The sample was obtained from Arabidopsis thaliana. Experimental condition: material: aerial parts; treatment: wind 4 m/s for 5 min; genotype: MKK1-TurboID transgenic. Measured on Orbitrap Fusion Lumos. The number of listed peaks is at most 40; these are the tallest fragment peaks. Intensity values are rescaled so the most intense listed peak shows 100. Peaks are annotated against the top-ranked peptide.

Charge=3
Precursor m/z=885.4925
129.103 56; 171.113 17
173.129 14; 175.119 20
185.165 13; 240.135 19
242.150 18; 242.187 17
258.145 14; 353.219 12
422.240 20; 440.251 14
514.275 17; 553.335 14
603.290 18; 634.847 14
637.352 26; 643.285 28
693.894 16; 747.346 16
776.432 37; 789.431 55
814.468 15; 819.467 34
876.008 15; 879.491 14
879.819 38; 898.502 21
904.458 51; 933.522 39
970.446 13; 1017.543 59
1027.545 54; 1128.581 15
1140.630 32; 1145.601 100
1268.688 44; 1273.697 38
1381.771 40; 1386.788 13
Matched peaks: no ion series assigned
Proposed peptide: none found